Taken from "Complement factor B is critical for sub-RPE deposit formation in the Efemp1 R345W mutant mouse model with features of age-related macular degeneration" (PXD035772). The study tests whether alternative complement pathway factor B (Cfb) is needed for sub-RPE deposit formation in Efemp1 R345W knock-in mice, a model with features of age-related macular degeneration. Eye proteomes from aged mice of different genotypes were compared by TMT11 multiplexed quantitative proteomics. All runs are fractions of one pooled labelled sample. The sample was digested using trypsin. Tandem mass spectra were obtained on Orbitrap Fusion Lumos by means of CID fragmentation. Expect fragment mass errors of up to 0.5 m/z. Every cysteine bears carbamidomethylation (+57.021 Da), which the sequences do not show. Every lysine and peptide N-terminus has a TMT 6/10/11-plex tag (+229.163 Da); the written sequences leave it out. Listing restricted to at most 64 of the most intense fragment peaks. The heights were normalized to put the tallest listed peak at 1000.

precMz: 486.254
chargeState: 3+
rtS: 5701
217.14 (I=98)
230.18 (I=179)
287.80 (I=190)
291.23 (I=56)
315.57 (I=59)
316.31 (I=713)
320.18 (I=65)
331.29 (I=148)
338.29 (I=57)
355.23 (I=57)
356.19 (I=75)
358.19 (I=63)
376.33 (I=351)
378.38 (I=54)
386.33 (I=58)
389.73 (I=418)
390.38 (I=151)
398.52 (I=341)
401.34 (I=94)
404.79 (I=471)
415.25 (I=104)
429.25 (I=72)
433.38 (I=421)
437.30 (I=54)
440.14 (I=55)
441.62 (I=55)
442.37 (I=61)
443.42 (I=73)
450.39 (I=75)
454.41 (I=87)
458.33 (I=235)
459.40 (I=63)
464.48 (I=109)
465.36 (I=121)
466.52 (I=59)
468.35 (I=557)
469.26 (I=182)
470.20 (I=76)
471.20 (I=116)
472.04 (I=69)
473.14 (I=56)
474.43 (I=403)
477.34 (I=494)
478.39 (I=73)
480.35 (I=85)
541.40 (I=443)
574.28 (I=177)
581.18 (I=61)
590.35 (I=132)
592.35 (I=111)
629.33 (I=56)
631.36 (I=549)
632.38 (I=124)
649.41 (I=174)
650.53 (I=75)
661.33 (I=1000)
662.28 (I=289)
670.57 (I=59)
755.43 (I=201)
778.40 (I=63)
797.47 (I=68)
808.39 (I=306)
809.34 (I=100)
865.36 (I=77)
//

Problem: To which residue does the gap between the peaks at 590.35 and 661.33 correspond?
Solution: The residue matching the gap of 70.98 is alanine (A), residue mass 71.04.

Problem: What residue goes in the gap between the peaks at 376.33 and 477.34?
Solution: Measured gap 101.01 versus residue mass 101.05: a match to threonine (T).

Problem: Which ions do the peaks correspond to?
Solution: 331.29 -> b4++, 376.33 -> y1, 398.52 -> y5++, 404.79 -> b5++, 433.38 -> b6++, 458.33 -> b2-NH3, 477.34 -> y2, 478.39 -> y2 13C, 480.35 -> p-H2O+++, 541.40 -> b8++, 574.28 -> y3-H2O, 590.35 -> b3, 592.35 -> y3, 649.41 -> y4, 650.53 -> y4 13C, 661.33 -> b4, 662.28 -> b4 13C, 778.40 -> y5-H2O, 808.39 -> b5, 809.34 -> b5 13C, 865.36 -> b6

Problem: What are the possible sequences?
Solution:
* MNDAFGDTK, probability 99%